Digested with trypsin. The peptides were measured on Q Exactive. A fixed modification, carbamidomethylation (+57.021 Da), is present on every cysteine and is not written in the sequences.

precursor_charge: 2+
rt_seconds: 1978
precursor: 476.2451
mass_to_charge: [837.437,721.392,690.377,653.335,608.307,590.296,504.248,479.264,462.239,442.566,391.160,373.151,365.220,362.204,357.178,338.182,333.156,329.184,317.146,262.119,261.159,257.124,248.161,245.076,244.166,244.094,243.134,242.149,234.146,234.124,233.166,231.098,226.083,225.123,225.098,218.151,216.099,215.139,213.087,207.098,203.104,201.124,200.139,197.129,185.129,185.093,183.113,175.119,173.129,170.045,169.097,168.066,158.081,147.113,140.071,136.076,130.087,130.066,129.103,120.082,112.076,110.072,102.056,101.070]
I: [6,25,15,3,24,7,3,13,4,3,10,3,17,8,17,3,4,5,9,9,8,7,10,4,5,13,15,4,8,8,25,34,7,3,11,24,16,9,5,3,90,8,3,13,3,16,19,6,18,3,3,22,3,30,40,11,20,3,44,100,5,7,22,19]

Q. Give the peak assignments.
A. 102.056 immonium E, 120.082 immonium F, 129.103 y1-H2O, 130.087 y1-NH3, 147.113 y1, 200.139 y2-H2O, 201.124 y2-NH3, 203.104 a2, 213.087 b2-H2O, 215.139 int EI-CO, 216.099 int EN-CO, 218.151 y2, 225.123 int EI-H2O, 226.083 int EN-H2O, 231.098 b2, 234.124 int NF-CO, 243.134 int EI, 244.094 int EN, 262.119 int NF, 333.156 int NFA, 357.178 int IEN, 365.220 y3, 373.151 int ENF-H2O, 391.160 int ENF, 462.239 y4-NH3, 479.264 y4, 504.248 int IENF, 590.296 y5-H2O, 608.307 y5, 721.392 y6

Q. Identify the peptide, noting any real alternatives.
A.
#1 TEIENFAK (confident, 99%)